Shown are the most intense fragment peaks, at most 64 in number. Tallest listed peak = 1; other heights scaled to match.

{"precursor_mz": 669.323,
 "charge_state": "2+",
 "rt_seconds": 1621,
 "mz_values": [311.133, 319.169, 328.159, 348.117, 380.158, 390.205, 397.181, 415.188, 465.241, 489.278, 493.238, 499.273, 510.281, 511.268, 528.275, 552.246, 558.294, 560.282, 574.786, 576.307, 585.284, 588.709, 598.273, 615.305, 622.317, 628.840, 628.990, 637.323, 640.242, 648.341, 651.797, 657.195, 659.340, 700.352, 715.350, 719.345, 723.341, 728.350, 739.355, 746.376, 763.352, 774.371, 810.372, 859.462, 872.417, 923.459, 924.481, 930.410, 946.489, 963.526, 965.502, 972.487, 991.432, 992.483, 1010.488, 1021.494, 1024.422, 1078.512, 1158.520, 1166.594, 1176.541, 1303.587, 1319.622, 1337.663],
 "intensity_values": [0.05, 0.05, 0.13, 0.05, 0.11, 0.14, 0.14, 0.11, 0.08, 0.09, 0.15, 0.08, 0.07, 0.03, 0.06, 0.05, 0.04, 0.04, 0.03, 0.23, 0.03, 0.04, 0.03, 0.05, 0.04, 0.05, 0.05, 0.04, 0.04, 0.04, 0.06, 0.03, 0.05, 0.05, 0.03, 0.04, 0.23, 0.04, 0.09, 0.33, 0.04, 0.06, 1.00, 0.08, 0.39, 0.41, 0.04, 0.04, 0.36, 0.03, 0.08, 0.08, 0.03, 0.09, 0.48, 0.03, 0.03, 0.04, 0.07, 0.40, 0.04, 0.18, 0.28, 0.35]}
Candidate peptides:
- GNK[+27.9949]SISM[+15.9949]SVAGSR (probable)
Mods: formylation on K3 and oxidation on M7; Molecular formula: C52H92N18O21S; Share of listed intensity explained: 55%; Cleavages seen: 8 of 12; Protein match: Keratin, type II cytoskeletal 4 (KRT4, P19013); Species: Homo sapiens; Precursor neutral mass: 1336.631 Da; Order not fixed by the main ion series: G1-K3, G11-R13
Annotation: 311.133 b(3)-NH3, 319.169 y(3), 328.159 b(3), 390.205 y(4), 397.181 b(4)-H2O, 415.188 b(4), 489.278 y(5), 528.275 b(5), 558.294 y(6)-H2O, 574.786 y(11)-H2O²⁺, 576.307 y(6), 598.273 b(6)-NH3, 615.305 b(6), 637.323 precursor-CH4SO²⁺, 659.340 y(7)-CH4SO, 723.341 y(7), 746.376 y(8)-CH4SO, 810.372 y(8), 859.462 y(9)-CH4SO, 923.459 y(9), 946.489 y(10)-CH4SO, 992.483 y(10)-H2O, 1010.488 y(10)

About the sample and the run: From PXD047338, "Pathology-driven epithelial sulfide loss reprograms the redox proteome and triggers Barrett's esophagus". Sample origin: Homo sapiens. Conditions of this sample: material: esophageal biopsy. Digest: trypsin. What were the spectra measured on? timsTOF Pro 2.